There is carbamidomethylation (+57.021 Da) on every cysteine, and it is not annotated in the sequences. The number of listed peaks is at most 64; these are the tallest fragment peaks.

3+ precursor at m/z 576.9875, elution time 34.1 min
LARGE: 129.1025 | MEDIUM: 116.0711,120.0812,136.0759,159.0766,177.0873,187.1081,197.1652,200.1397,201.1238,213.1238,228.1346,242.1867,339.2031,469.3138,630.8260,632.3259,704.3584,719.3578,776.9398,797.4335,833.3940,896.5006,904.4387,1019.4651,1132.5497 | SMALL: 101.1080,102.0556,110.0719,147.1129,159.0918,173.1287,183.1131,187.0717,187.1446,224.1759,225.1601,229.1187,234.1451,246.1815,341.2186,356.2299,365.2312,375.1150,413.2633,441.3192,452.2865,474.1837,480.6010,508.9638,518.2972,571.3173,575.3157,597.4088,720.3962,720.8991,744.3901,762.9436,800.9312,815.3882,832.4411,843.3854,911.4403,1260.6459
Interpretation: KLNIKLDAEERELTG
Confidence in the match: almost certain, 99%
Molecular formula: C74H129N21O26
Explained intensity: 38%
Bonds covered: 12 of 14
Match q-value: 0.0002
Observed mass: 1727.941 Da
Stretches of unproven order: R11-E12, T14-G15
Ion assignments: y9 at 1019.4651 | y2 at 177.0873 | y8 at 904.4387 | y10 at 1132.5497 | y6 at 704.3584 | y7 at 833.3940 | b4 at 469.3138 | b3-NH3 at 339.2031 | b2 at 242.1867 | b13++ at 776.9398 | y2-H2O at 159.0766 | y11++ at 630.8260 | immonium E at 102.0556 | a4 at 441.3192 | y5 at 575.3157 | y14++ at 800.9312 | b4-NH3 at 452.2865 | p-NH3+++ at 571.3173 | b5 at 597.4088 | y11 at 1260.6459 | b7++ at 413.2633 | y13++ at 744.3901 | a1 at 101.1080 | b12++ 13C at 720.8991 | b2-NH3 at 225.1601 | internal LNI at 341.2186 | y7-H2O at 815.3882 | b12++ at 720.3962 | b2-H2O at 224.1759 | b3 at 356.2299
Probable second peptide in the scan: KHVVFGEVISGDDVVK/3 at m/z 576.65, with y1 at 147.1129 | y2 at 246.1815 | b3 at 365.2312 | y6 at 632.3259 | y7 at 719.3578 | b7 at 797.4335 | y8 at 832.4411 | b8 at 896.5006

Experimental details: The sample was prepared from Macrostomum lignano. Experimental condition: strain: DV1; material: tail tissue; extract: deglycosylated. The protein sample was treated with Lys-N for digestion. Recorded with HCD fragmentation (instrument: Q Exactive).